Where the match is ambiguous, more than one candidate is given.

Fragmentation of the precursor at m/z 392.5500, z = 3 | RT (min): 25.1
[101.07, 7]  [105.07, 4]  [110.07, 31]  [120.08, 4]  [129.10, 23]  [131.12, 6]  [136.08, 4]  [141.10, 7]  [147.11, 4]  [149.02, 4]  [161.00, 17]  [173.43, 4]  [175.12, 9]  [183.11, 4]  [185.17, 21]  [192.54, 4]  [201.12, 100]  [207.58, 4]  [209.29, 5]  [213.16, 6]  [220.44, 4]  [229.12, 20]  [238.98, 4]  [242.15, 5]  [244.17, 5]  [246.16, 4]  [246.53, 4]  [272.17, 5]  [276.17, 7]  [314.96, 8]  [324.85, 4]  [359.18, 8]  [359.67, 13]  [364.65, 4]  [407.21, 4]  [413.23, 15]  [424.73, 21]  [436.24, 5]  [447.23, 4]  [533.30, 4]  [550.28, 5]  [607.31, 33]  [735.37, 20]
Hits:
- DLVLQGHHTR (confidence 90%)
Elemental formula: C50H82N18O15 | Theoretical neutral mass: 1174.6207 Da | Intensity explained: 68% | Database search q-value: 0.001 | Species: Homo sapiens | Order not shown by the fragments: D1-L2
Identified fragments:
- Q immonium, 101.07
- H immonium, 110.07
- y(1), 175.12
- internal LV-CO, 185.17
- a(2), 201.12
- internal LV, 213.16
- b(2), 229.12
- internal LQ, 242.15
- y(2), 276.17
- y(6)-H2O(2+), 359.18
- y(6)-NH3(2+), 359.67
- y(3), 413.23
- y(7)(2+), 424.73
- y(4), 550.28
- y(5), 607.31
- y(6), 735.37

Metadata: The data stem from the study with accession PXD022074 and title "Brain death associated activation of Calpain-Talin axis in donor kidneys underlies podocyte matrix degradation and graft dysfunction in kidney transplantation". The specimen is from Homo sapiens. Sample conditions: run type: fraction series; material: kidney cortex biopsy, pooled; fraction: gel slice 07. Enzyme: trypsin. Measured on Q Exactive HF.